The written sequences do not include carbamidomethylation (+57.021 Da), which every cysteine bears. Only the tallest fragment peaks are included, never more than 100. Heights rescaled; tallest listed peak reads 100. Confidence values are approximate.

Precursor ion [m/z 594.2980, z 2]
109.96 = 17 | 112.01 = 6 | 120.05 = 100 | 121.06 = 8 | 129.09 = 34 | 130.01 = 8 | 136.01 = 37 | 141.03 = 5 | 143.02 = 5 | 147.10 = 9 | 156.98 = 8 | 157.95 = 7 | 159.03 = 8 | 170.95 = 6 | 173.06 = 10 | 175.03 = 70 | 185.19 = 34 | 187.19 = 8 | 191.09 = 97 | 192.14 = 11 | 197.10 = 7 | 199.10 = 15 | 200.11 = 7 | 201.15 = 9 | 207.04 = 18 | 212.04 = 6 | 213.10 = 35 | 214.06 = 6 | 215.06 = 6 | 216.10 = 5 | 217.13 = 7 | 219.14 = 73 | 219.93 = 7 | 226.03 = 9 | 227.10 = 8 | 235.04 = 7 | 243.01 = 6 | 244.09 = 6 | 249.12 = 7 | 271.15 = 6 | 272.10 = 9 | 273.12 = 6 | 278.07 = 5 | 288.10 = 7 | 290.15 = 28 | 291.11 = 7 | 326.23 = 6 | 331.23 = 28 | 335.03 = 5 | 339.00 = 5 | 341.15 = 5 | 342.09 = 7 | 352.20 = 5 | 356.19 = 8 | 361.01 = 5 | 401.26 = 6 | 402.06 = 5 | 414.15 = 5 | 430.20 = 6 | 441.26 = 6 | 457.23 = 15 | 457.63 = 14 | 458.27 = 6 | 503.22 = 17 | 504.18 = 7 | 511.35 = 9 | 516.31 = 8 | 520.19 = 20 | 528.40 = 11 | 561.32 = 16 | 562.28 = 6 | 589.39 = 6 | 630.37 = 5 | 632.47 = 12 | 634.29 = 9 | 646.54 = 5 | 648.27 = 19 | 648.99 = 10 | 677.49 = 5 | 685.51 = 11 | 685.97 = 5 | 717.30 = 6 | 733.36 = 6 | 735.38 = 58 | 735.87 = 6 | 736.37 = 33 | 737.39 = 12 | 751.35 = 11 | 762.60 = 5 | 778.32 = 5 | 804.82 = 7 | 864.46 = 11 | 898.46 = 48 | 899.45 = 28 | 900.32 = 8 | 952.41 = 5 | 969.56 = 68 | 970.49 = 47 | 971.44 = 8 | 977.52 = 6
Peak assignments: 175.03 y1+ +R | 401.26 y3+ +LI | 561.32 y4+ +C | 648.27 y5+ +S | 735.38 y6+ +S | 898.46 y7+ +Y | 969.56 y8+ +A | 219.14 b2+ +AF | 290.15 b3+ +A | 271.15 y2-NH3+ | 630.37 y5-H2O+ | 717.30 y6-H2O+ | 952.41 y8-NH3+ | 201.15 b2-H2O+ | 272.10 b3-H2O+ | 191.09 a2+ | 120.05 imm F | 136.01 imm Y | 562.28 y4+ iso1 | 899.45 y7+ iso1 | 970.49 y8+ iso1
Ranked matches: {"AFAYSSCLIR": "99%"}
Modifications: only the fixed ones
Elemental formula: C53H82N14O15S
Monoisotopic mass: 1186.5805 Da
Error: +0.8 ppm
Share of listed intensity explained: 50%
Cleavages seen: 7 of 9
Precursor neutral mass: 1186.581 Da

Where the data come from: Sample organism: Homo sapiens. Conditions of this sample: strain: U2OS; material: cell lysate immunoprecipitate; treatment: neocarzinostatin; time: 2 h; antibody: S2P-RNAPII; extract: immunoprecipitation, on-bead digestion. For digestion, trypsin was used. The spectra come from Orbitrap Fusion Lumos, and fragmentation was by HCD. Fragment m/z values are accurate only to about 0.5.